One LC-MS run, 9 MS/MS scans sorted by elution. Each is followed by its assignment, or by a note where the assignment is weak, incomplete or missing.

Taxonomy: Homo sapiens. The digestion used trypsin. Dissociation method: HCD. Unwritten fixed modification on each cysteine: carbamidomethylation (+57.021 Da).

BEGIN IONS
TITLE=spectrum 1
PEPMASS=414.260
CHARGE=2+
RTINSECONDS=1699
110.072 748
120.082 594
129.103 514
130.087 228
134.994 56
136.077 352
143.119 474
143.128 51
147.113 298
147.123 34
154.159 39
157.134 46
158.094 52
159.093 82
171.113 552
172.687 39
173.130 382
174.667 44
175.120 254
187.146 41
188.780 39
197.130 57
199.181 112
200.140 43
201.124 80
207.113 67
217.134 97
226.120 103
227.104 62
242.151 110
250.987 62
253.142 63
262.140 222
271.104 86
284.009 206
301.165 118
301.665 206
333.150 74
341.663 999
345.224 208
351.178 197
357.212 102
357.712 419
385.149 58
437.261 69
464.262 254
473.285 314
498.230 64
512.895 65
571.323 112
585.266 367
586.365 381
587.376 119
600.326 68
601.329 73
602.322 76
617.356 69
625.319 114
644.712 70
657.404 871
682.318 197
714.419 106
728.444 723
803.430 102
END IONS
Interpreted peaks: y1 175.120 | y3 345.224 | y4 473.285 | y5 586.365 | y6 657.404 | y7 728.444 | b2 171.113 | b3 242.151 | y1-NH3 158.094 | a2 143.119
Plausible peptides:
* VAALQGIR	99%
Residues whose order the peaks leave open: G6-I7

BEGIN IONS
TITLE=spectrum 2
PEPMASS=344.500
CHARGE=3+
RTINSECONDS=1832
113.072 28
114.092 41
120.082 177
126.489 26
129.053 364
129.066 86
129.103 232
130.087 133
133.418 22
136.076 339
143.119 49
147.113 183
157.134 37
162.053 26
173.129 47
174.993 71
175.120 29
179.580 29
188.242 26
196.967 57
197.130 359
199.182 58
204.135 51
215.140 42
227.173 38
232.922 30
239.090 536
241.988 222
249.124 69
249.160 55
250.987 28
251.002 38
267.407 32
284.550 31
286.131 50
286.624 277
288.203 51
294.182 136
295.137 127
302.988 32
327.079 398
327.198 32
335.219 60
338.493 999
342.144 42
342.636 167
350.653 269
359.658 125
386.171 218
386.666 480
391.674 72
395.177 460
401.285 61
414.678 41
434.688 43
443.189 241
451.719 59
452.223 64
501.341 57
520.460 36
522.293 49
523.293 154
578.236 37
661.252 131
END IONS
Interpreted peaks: y1 147.113 | y2 294.182 | y7++ 451.719 | b7++ 443.189 | y1-H2O 129.103 | y1-NH3 130.087 | b7-NH3++ 434.688 | prec-H2O+++ 338.493 | imm F 120.082 | imm Y 136.076 | y7++ isotope 452.223
Plausible peptides:
* (ac)-SMAKYDFK	70%

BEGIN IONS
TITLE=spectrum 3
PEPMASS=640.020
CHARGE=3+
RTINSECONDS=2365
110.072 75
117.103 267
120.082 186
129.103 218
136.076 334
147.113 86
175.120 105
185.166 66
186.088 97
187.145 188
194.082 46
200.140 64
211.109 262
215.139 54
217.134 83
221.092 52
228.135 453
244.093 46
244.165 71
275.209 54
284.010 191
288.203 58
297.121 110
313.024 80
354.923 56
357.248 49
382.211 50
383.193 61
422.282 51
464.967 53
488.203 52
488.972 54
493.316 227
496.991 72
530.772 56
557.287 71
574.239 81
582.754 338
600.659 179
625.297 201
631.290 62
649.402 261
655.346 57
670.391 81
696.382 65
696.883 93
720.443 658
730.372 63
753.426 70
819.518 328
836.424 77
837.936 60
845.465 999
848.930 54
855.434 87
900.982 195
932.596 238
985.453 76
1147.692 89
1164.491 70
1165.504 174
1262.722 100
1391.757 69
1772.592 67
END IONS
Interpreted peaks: y1 147.113 | y2 275.209 | y3 422.282 | y4 493.316 | y6 649.402 | y7 720.443 | y8 819.518 | y9 932.596 | y11 1147.692 | y12 1262.722 | y13 1391.757 | y13++ 696.382 | y17++ 845.465 | b2 228.135 | b7 655.346 | b10 985.453 | y1-H2O 129.103 | y18-NH3++ 900.982 | b2-NH3 211.109 | a2 200.140 | internal QG 186.088 | imm F 120.082 | y13++ isotope 696.883
Plausible peptides:
* VQGGALEDSQLVAGVAFKK as its M+1 isotope	90%
Residues whose order the peaks leave open: V1-Q2, G3-L6, S9-Q10, G14-V15

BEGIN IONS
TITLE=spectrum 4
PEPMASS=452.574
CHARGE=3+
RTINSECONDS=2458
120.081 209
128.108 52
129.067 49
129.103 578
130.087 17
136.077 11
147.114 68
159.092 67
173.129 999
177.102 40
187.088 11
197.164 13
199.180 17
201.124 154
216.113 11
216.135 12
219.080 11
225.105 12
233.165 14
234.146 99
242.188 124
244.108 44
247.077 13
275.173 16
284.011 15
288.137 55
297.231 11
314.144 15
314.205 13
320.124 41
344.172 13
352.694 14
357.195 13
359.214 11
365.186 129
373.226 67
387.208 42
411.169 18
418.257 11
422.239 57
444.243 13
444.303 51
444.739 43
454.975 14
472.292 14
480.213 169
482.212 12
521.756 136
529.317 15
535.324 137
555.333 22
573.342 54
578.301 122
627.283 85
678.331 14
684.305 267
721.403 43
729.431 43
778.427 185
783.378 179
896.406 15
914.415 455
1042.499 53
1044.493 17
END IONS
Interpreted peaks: y1 147.114 | y2 234.146 | y3 365.186 | y4 480.213 | y5 627.283 | y5++ 314.144 | y6 684.305 | y7 783.378 | y8 914.415 | y9 1042.499 | y9++ 521.756 | y10++ 578.301 | b2 201.124 | b3 314.205 | b5 573.342 | b7 729.431 | y1-H2O 129.103 | y1-NH3 130.087 | y2-H2O 216.135 | y8-H2O 896.406 | b5-H2O 555.333 | a2 173.129 | internal MS 219.080 | internal IK 242.188 | internal DM 247.077 | internal MVG 288.137 | internal GFD 320.124 | internal KMV 359.214 | internal IKM 373.226 | imm F 120.081
Plausible peptides:
* SIIKMVGFDMSK	99%
Residues whose order the peaks leave open: S1-I2

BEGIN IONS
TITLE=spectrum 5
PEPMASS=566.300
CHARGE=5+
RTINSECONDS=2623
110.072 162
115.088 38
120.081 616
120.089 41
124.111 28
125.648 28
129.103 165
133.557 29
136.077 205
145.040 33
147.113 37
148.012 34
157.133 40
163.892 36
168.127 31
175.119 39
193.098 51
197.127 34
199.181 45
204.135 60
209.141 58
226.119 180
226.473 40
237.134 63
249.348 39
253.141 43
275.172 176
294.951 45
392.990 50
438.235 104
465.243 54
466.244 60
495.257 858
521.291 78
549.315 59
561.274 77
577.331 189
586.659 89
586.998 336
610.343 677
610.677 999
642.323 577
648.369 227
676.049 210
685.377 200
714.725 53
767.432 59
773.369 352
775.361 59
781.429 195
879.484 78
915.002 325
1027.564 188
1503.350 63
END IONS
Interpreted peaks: y1 147.113 | y2 204.135 | y3 275.172 | y4 438.235 | y5 495.257 | y6 642.323 | y7 773.369 | b2 237.134 | b4 465.243 | b10++ 577.331 | b14++ 781.429 | b14+++ 521.291 | b16++ 879.484 | b16+++ 586.659 | b17++ 915.002 | b17+++ 610.343 | b19++ 1027.564 | b19+++ 685.377 | y1-H2O 129.103 | a2 209.141 | internal PV 197.127 | internal PQ 226.119 | imm H 110.072 | imm F 120.081 | imm Y 136.077 | b16+++ isotope 586.998 | b17+++ isotope 610.677
Plausible peptides:
* HVDLLINKYGLSAHPVAPQMFGYAGK as its M+1 isotope	75%
* HVDLLINKYGLSAHPVAPQ(deam)MFGYAGK	15%

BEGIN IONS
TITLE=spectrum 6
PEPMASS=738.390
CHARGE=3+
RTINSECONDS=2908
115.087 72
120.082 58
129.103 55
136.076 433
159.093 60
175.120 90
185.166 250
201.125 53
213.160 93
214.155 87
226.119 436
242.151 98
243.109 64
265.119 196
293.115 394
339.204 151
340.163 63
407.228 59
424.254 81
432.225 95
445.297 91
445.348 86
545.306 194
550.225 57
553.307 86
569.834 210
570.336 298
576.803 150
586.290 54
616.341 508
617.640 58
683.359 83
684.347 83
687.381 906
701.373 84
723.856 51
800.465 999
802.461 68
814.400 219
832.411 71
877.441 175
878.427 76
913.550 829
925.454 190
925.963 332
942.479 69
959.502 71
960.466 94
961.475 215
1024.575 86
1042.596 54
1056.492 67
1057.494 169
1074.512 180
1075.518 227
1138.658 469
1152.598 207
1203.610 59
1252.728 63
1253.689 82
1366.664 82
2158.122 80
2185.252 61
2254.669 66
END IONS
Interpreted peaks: y1 175.120 | y3 432.225 | y4 545.306 | y5 616.341 | y6 687.381 | y7 800.465 | y8 913.550 | y10 1138.658 | y10++ 569.834 | b2 242.151 | b6 701.373 | b7 832.411 | b8 960.466 | b9 1074.512 | y9-NH3 1024.575 | y15-NH3++ 877.441 | b4-H2O 424.254 | b6-H2O 683.359 | b6-NH3 684.347 | b7-H2O 814.400 | b9-H2O 1056.492 | b9-NH3 1057.494 | a2 214.155 | internal TV 201.125 | internal PQ 226.119 | internal QN 243.109 | internal PQI 339.204 | internal QNP 340.163 | y10++ isotope 570.336 | b8 isotope 961.475 | b9 isotope 1075.518
Plausible peptides:
* QLTVQMMQNPQILAALQER as its M+1 isotope	85%
Residues whose order the peaks leave open: Q1-L2, T3-M6, P10-Q11, Q17-E18

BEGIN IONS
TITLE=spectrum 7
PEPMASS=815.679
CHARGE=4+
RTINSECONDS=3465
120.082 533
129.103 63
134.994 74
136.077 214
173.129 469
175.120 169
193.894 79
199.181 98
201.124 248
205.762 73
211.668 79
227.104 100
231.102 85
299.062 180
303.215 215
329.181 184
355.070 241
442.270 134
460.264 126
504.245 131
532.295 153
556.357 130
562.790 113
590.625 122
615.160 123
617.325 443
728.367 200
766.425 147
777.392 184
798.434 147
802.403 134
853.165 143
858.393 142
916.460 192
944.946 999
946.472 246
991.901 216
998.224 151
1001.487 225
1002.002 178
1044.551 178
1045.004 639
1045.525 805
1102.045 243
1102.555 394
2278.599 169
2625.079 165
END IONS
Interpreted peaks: y1 175.120 | y2 303.215 | y9 1044.551 | y12++ 728.367 | y16++ 944.946 | y17++ 1001.487 | y18++ 1045.004 | b2 201.124 | b3 329.181 | b4 442.270 | b8 798.434 | a2 173.129 | imm F 120.082 | imm Y 136.077
Plausible peptides:
* TVQILGADFILSLGDNFYFTGVQDINDKR	90%
Residues whose order the peaks leave open: T1-V2, L5-D8, F9-L11, G14-F17, Y18-T20, G21-D27

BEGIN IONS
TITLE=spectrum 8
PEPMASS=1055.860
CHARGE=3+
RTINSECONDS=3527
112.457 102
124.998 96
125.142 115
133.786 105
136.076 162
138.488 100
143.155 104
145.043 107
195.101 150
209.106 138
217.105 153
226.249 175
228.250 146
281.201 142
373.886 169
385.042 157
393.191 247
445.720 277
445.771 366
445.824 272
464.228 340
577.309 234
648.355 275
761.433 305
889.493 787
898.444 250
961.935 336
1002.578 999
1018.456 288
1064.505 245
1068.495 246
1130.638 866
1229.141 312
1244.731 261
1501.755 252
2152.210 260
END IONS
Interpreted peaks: y3 393.191 | y4 464.228 | y5 577.309 | y6 648.355 | y7 761.433 | y8 889.493 | y9 1002.578 | y10 1130.638 | b9 1064.505 | imm Y 136.076
Plausible peptides:
* YTSDLEQARPQTSGEEELQLQLALAMSR as its M+1 isotope	70%
* YTSDLEQARPQ(deam)TSGEEELQLQLALAMSR	15%
The 1 Da shift has two readings: isotope or deamidation.

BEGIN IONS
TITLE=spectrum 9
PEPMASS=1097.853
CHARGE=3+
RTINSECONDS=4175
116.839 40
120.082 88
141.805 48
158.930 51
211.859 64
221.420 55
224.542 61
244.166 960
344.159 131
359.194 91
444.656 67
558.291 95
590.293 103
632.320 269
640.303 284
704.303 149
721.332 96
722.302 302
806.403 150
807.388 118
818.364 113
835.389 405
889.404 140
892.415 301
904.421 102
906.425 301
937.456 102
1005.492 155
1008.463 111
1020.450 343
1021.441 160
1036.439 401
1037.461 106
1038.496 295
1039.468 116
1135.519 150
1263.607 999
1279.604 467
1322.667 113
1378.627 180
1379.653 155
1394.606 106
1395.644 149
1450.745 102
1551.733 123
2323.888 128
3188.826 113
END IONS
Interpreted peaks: y2 244.166 | y3 359.194 | y5 558.291 | y7 806.403 | y8 937.456 | y9 1038.496 | y12 1263.607 | y13 1378.627 | b7 835.389 | b8 906.425 | b9 1005.492 | b7-NH3 818.364 | b8-NH3 889.404 | a7 807.388 | internal TNQ 344.159 | imm F 120.082
Plausible peptides:
* ISEEYNVAVFVTNQM(ox)TADPGATMTFQADPK	90%
Residues whose order the peaks leave open: I1-V7, F10-A17, P19-A21, T24-F25, Q26-A27, P29-K30